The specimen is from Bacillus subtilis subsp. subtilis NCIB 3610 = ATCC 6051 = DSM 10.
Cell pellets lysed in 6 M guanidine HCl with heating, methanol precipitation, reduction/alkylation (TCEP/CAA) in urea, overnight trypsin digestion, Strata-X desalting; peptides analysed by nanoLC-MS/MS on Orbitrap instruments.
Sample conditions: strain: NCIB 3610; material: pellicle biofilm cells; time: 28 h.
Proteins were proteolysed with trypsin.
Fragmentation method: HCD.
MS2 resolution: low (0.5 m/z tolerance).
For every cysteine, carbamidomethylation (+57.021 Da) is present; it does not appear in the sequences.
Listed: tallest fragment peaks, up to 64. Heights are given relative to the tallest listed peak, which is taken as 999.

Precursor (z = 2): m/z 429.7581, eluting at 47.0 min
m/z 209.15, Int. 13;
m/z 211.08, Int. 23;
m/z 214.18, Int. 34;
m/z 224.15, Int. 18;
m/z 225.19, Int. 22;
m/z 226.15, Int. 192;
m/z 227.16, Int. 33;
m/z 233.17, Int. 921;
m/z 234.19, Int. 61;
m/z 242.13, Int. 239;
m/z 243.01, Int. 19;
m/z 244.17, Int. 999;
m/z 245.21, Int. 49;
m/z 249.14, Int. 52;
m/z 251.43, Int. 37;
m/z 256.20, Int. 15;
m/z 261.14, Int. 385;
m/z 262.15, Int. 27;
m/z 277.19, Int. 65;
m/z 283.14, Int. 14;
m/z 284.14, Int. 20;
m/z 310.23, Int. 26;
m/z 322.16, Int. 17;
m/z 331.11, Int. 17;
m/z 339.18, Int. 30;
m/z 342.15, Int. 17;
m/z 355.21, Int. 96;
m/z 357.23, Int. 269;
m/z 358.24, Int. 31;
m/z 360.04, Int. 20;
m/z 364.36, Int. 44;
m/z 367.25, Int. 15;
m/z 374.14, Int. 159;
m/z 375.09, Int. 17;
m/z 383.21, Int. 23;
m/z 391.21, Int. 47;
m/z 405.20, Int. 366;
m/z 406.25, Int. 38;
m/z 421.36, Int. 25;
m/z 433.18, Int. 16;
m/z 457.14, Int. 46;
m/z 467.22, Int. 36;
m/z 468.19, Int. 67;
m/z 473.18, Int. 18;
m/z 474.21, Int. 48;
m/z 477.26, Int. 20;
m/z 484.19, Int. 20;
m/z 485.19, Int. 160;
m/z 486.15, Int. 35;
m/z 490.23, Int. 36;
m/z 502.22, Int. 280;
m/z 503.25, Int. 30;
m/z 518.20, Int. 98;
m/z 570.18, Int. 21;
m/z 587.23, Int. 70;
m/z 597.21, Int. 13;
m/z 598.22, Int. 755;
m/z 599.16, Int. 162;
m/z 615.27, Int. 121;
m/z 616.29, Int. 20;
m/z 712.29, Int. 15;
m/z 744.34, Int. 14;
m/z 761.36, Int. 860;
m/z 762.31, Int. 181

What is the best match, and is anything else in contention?
PYLQLPK
Confidence: 0.99

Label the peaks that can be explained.
226.15 (y2-H2O+), 233.17 (a2+), 244.17 (y2+), 261.14 (b2+), 339.18 (y3-H2O+), 357.23 (y3+), 358.24 (y3+ isotope), 374.14 (b3+), 375.09 (b3+ isotope), 467.22 (y4-H2O+), 468.19 (y4-NH3+), 474.21 (a4+), 484.19 (b4-H2O+), 485.19 (y4+ or b4-NH3+), 502.22 (b4+), 503.25 (b4+ isotope), 598.22 (y5+), 599.16 (y5+ isotope), 615.27 (b5+), 616.29 (b5+ isotope), 761.36 (y6+), 762.31 (y6+ isotope)

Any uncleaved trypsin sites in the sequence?
None.